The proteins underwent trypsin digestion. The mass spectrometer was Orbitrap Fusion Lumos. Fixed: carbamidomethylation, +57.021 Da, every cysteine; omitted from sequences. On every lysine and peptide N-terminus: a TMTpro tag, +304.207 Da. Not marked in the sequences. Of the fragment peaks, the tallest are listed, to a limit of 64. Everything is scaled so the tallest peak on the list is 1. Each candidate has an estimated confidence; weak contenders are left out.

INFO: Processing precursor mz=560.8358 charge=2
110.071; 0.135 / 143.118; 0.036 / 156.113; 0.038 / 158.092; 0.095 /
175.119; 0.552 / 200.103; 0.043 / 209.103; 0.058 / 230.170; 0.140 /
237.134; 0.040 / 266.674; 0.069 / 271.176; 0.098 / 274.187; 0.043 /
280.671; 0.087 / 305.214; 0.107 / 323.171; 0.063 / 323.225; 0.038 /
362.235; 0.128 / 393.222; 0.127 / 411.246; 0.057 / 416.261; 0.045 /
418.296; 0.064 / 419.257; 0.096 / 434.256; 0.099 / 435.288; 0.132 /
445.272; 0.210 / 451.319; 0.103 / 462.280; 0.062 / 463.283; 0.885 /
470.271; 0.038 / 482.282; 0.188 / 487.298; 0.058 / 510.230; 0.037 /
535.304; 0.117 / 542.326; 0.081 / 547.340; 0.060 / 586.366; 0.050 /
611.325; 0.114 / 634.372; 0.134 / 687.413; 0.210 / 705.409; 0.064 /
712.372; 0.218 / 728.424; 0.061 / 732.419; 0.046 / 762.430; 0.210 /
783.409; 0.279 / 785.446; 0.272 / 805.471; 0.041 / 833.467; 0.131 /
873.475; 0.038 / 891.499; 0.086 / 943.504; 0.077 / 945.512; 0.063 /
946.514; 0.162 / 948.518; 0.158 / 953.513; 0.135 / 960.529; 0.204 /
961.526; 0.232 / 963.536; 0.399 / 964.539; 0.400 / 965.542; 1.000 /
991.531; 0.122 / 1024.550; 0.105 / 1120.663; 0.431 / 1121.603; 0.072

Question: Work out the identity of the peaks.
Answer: 158.092 y1-NH3 | 175.119 y1 | 271.176 y2-NH3 | 305.214 cleaved tag | 416.261 y4 | 434.256 b1 | 470.271 y5-NH3 | 487.298 y5 | 535.304 b2 | 586.366 y6 | 634.372 b3 | 687.413 y7 | 705.409 b4 | 762.430 b5 | 805.471 a6 | 833.467 b6 | 1120.663 precursor

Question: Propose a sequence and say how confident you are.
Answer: ETVAGALR
Confidence: 0.99
Alternative assignments: nothing close

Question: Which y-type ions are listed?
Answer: y1, y4, y5, y6 and y7.

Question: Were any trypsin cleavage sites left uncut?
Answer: Missed cleavages: none.

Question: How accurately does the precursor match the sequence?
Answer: That is an error of -0.2 ppm, since the calculated m/z is 560.8359.